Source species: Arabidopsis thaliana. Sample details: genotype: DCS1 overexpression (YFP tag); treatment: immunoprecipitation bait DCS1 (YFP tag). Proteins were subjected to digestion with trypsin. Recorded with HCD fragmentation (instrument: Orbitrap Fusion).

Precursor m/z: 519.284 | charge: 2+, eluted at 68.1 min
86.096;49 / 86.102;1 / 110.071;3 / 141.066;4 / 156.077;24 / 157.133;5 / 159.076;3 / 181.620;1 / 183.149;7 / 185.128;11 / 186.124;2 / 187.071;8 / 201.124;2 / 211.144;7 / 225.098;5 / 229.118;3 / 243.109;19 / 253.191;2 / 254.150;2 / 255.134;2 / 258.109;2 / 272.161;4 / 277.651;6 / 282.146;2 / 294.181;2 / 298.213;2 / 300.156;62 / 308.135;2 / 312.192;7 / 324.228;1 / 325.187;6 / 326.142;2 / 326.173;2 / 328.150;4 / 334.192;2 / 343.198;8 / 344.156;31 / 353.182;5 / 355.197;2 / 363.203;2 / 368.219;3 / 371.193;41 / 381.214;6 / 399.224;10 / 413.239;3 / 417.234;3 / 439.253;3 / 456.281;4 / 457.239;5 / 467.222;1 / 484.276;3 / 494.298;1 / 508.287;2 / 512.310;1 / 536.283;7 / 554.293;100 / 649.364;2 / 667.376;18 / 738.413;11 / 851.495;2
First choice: ADLAIPITSH
Assignment confidence: confident, 99%
Modified residues: none
Calculated mass: 1036.5553 Da
Explained intensity: 91%
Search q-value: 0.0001
Stretches of unproven order: A1-D2
Ion assignments:
86.096;49 L/I immonium / 86.102;1 unassigned / 110.071;3 H immonium / 141.066;4 unassigned / 156.077;24 y1 / 157.133;5 int(LA-CO) / 159.076;3 a2 / 181.620;1 unassigned / 183.149;7 int(IP-CO) / 185.128;11 int(LA) / 186.124;2 unassigned / 187.071;8 b2 / 201.124;2 int(DL-CO) / 211.144;7 int(IP) / 225.098;5 y2-H2O / 229.118;3 int(DL) / 243.109;19 y2 / 253.191;2 unassigned / 254.150;2 unassigned / 255.134;2 unassigned / 258.109;2 unassigned / 272.161;4 a3 / 277.651;6 y5^2 / 282.146;2 b3-H2O / 294.181;2 int(PIT-H2O) / 298.213;2 int(LAI) / 300.156;62 b3 / 308.135;2 unassigned / 312.192;7 int(PIT) / 324.228;1 int(IPI) / 325.187;6 y6-H2O^2 / 326.142;2 y3-H2O / 326.173;2 unassigned / 328.150;4 unassigned / 334.192;2 y6^2 / 343.198;8 a4 / 344.156;31 y3 / 353.182;5 b4-H2O / 355.197;2 unassigned / 363.203;2 unassigned / 368.219;3 unassigned / 371.193;41 b4 / 381.214;6 unassigned / 399.224;10 int(PITS) / 413.239;3 int(DLAI) / 417.234;3 unassigned / 439.253;3 unassigned / 456.281;4 a5 / 457.239;5 y4 / 467.222;1 unassigned / 484.276;3 b5 / 494.298;1 unassigned / 508.287;2 unassigned / 512.310;1 unassigned / 536.283;7 y5-H2O / 554.293;100 y5 / 649.364;2 y6-H2O / 667.376;18 y6 / 738.413;11 y7 / 851.495;2 y8